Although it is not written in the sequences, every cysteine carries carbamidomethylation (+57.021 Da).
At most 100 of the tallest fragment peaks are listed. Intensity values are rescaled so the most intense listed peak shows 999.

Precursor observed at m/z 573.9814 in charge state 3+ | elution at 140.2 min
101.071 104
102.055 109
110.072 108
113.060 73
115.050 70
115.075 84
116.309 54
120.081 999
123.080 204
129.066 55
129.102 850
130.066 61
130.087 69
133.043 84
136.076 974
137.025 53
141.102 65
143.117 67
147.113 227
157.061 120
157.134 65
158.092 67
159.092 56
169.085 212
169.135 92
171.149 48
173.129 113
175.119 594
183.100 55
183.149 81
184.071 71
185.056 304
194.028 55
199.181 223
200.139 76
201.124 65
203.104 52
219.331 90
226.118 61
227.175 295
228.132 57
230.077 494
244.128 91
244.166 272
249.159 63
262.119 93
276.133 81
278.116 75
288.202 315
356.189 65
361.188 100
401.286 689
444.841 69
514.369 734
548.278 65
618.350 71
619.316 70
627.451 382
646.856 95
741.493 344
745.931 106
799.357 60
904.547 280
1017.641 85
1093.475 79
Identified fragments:
102.055  imm E
136.076  imm Y
158.092  y1-NH3
175.119  y1
199.181  internal LL-CO
200.139  internal NL-CO
227.175  internal LL
228.132  internal NL
230.077  b2
244.128  internal DK
288.202  y2
401.286  y3
514.369  y4
627.451  y5
741.493  y6
745.931  y12^2
904.547  y7
1017.641  y8
1093.475  b9
Proposed peptide: NN[Deamidated]TEDKLYNLLLLR (fair); N[Deamidated]NTEDKLYNLLLLR (speculative)
Same sequence; the site is what is uncertain.
Measured neutral mass: 1718.922 Da

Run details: Sampled organism(s): Homo sapiens. Enzyme: trypsin. Method used for fragmentation: HCD.